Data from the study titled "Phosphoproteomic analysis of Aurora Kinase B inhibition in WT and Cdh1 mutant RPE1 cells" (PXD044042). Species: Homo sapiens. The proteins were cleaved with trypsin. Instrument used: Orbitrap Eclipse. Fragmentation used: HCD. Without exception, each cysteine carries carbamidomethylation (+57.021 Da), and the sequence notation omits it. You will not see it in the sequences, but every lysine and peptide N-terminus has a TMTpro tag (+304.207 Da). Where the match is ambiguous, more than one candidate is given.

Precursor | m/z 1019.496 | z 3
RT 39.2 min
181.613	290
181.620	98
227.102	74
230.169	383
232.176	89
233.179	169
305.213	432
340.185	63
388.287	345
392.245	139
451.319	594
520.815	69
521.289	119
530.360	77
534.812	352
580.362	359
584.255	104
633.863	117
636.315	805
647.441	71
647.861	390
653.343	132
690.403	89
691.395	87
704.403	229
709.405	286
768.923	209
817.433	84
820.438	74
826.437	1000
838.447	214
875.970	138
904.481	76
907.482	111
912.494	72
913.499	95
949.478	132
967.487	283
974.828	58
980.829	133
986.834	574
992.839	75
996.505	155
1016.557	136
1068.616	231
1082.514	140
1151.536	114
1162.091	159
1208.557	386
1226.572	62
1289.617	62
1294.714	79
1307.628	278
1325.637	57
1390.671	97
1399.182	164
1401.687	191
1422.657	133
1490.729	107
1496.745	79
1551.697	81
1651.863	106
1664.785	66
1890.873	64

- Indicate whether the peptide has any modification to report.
  Yes, phosphorylation on S12.

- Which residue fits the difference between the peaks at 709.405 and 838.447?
  The gap is 129.042, which matches glutamate (E), residue mass 129.043.

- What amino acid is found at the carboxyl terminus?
  Residue: lysine (K).

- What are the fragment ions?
  451.319 = y1; 580.362 = y2; 709.405 = y3; 838.447 = y4; 967.487 = y5; 1082.514 = y6; 392.245 = b1; 521.289 = b2; 636.315 = b3; 1068.616 = b4; 534.812 = b4^2+; 1294.714 = b6; 647.861 = b6^2+; 704.403 = b7^2+; 768.923 = b8^2+; 1651.863 = b9; 826.437 = b9^2+; 875.970 = b10^2+; 904.481 = b11^2+; 691.395 = y3-18; 820.438 = y4-18; 949.478 = y5-18; 1151.536 = y7-98; 1208.557 = y8-98; 1307.628 = y9-98; 1422.657 = y10-98; 1551.697 = y11-98; 1664.785 = y12-98; 1890.873 = y14-98; 1162.091 = y15-98^2+; 817.433 = b9-18^2+; 996.505 = b13-98^2+; 986.834 = precursor-98^3+; 227.102 = int. PE; 340.185 = int. PEI; 530.360 = int. KP; 584.255 = int. PEIED; 305.213 = intact tag

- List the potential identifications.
  1. SEDKPEIEDVGS[+79.9663]DEEEEK (confidence 0.99)

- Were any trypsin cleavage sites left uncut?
  No.

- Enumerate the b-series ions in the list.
  b1, b2, b3, b4, b6, b7, b8, b9, b10 and b11.

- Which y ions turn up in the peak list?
  y1, y2, y3, y4, y5 and y6.